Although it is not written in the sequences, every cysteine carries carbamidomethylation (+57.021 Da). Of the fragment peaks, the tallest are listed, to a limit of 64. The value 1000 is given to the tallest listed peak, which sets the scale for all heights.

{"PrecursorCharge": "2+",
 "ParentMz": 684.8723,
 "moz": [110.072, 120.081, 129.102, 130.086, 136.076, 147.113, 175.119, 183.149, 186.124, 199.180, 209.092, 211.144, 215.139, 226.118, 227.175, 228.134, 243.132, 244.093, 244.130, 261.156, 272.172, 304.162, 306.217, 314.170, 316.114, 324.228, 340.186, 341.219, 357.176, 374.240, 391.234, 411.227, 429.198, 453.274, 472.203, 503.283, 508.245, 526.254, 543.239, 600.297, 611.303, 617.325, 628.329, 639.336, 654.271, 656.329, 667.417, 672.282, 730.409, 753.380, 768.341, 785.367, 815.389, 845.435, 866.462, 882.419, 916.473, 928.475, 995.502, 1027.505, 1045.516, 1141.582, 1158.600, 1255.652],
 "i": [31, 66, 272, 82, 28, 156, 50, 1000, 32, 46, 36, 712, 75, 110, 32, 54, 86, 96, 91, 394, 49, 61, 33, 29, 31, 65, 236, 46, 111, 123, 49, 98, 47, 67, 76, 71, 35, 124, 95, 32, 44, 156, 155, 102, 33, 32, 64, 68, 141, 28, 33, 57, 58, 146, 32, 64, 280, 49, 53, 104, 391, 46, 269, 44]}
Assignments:
m/z 147.113: y1 +K
m/z 261.156: y2 +N
m/z 374.240: y3 +I
m/z 503.283: y4 +E
m/z 617.325: y5 +N
m/z 730.409: y6 +I
m/z 845.435: y7 +D
m/z 916.473: y8 +A
m/z 1045.516: y9 +E
m/z 1158.600: y10 +L
m/z 1255.652: y11 +P
m/z 628.329: y11^2
m/z 211.144: b2 +LP
m/z 324.228: b3 +L
m/z 453.274: b4 +E
m/z 639.336: b6 +AD
m/z 866.462: b8 +IN
m/z 995.502: b9 +E
m/z 129.102: y1-H2O
m/z 130.086: y1-NH3
m/z 244.130: y2-NH3
m/z 600.297: y5-NH3
m/z 1027.505: y9-H2O
m/z 1141.582: y10-NH3
m/z 306.217: b3-H2O
m/z 183.149: a2
m/z 215.139: internal LE-CO
m/z 228.134: internal IN
m/z 243.132: internal LE
m/z 244.093: internal NE
m/z 314.170: internal LEA
m/z 316.114: internal EAD
m/z 340.186: internal PLE
m/z 357.176: internal INE
m/z 429.198: internal LEAD
m/z 472.203: internal DINE
m/z 526.254: internal PLEAD
Match: LPLEADINEINK, firm
Calculated monoisotopic mass: 1367.7296 Da
Bond coverage: 11 of 11
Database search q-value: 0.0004
Neutral mass: 1367.730 Da
Residues the ladder does not order: none

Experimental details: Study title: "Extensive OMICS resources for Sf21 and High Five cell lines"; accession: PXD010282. Species listed for the study: Spodoptera frugiperda and Trichoplusia ni. Recorded for this sample: strain: Sf21; material: cells; extract: tryptic peptides, high pH reversed-phase prefractionated; method: MaxQuant Andromeda peak list, HCD FTMS. Digestion of the proteins employed trypsin. Multiply charged fragments may be listed at their singly charged m/z, since the data were charge-deconvoluted.